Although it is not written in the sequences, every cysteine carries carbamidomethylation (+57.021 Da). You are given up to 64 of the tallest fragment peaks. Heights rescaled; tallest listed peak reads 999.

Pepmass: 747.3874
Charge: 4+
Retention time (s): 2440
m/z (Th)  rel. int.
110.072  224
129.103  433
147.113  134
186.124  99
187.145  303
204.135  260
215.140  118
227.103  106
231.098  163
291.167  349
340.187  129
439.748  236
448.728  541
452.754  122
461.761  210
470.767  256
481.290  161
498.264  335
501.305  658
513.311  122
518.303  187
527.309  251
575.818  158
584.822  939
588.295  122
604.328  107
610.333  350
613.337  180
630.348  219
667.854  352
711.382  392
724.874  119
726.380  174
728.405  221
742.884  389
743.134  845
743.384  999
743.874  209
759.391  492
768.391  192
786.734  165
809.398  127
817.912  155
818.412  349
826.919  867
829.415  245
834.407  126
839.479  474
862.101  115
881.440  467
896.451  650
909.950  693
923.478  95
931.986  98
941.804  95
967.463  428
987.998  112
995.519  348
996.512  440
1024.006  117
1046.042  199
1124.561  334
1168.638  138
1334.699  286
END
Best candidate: [Acetyl]-LSPQGVSKTLDGPESNPLEVHEEPLSGK (confident, 99%)
Chemical formula: C129H208N34O47; Monoisotopic mass: 2985.4931 Da; Precursor error: +9.2 ppm; Backbone bonds with an ion: 17 of 27; Neutral mass: 2985.520 Da; Order not fixed by the main ion series: L1-P3, Q4-T9, P13-E14, P17-L18, P24-L25
Peak labels: 110.072 [H immonium], 129.103 [y1-H2O], 147.113 [y1], 186.124 [y2-H2O], 204.135 [y2], 215.140 [a2], 227.103 [internal-PE], 291.167 [y3], 340.187 [b3], 448.728 [y8++], 461.761 [b9-H2O++], 498.264 [y9++], 501.305 [y5], 518.303 [b10-H2O++], 527.309 [b10++], 575.818 [b11-H2O++], 584.822 [b11++], 604.328 [b12-H2O++], 630.348 [y6], 667.854 [y12++], 724.874 [y13++], 726.380 [b14++], 742.884 [prec-H2O++++], 743.134 [prec-NH3++++], 743.384 [b21+++], 759.391 [y7], 768.391 [y14++], 817.912 [b16-H2O++], 826.919 [b16++], 829.415 [b23+++], 881.440 [y16++], 896.451 [y8], 909.950 [y17++], 923.478 [b9-NH3], 931.986 [b18++], 967.463 [y18++], 987.998 [b19-NH3++], 995.519 [y9], 996.512 [b19++], 1024.006 [y19++], 1046.042 [b20++], 1124.561 [y10], 1334.699 [y12]

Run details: Biological source: Homo sapiens. Fragmentation by HCD.